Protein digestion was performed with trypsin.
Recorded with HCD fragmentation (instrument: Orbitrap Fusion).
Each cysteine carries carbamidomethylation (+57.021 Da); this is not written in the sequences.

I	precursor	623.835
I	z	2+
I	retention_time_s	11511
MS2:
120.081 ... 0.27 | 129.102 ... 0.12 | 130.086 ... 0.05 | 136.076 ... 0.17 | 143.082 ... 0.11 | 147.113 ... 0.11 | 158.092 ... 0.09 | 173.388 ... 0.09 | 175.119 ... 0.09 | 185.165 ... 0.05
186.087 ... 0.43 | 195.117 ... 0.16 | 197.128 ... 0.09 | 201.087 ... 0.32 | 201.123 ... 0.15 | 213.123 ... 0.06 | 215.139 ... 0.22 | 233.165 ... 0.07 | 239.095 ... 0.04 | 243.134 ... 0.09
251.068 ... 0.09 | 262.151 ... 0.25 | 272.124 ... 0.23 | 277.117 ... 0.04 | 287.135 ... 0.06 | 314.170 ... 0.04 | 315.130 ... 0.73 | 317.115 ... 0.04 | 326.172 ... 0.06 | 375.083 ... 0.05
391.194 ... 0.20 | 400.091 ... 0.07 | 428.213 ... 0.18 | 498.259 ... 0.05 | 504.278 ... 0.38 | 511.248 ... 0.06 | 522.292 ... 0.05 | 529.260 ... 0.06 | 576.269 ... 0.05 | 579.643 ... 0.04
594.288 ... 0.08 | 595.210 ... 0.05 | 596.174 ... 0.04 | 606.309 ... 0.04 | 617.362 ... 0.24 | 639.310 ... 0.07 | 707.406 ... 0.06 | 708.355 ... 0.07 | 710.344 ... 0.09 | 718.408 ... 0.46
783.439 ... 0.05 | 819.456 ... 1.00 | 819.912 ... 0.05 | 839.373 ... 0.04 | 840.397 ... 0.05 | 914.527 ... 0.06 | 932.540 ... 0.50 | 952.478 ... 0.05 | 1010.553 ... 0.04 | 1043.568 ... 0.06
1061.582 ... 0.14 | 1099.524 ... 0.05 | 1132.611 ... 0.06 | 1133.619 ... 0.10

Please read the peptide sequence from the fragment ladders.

Precursor neutral mass is 1245.655 Da (m/z 623.835, charge state 2+).

With water plus a proton (19.018) as the starting point, the y ladder from the C-terminus reads:
y1 175.119: +156.101 = R
y2 262.151: +87.032 = S
y3 391.194: +129.043 = E
y4 504.278: +113.084 = L/I
y5 617.362: +113.084 = L/I
y6 718.408: +101.046 = T
y7 819.456: +101.048 = T
y8 932.540: +113.084 = L/I
y9 1061.582: +129.042 = E
y10 1132.611: +71.029 = A
Gap between the last y ion and the whole peptide (MH+): 114.05 = perhaps N, or G + G

Reading the b ions from the N-terminus, with a proton (1.007) as the start:
b2 186.087: +185.080 = a gap that fits A + N, or G + Q (order open)
b3 315.130: +129.043 = E
b4 428.213: +113.083 = L/I
b5 529.260: +101.047 = T

So far the sequence reads {114.05}AELTTLLESR, with masses in place of the unread parts. L = Leu or Ile.

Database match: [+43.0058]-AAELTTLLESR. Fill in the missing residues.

114.05: [+43.0058]-A, 114.043 by calculation
The whole peptide comes to 1245.656 Da, against 1245.655 measured.

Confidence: 90%
Annotated peaks:
| m/z | ion |
|---|---|
| 158.092 | a2 |
| 175.119 | y1 |
| 186.087 | b2 |
| 197.128 | int LT-H2O |
| 201.087 | int AE |
| 215.139 | int LT |
| 243.134 | int EL |
| 262.151 | y2 |
| 287.135 | a3 |
| 314.170 | int AEL |
| 315.130 | b3 |
| 391.194 | y3 |
| 428.213 | b4 |
| 504.278 | y4 |
| 511.248 | b5-H2O |
| 522.292 | y9-H2O²⁺ |
| 529.260 | b5 |
| 617.362 | y5 |
| 718.408 | y6 |
| 819.456 | y7 |
| 914.527 | y8-H2O |
| 932.540 | y8 |
| 1043.568 | y9-H2O |
| 1061.582 | y9 |
| 1132.611 | y10 |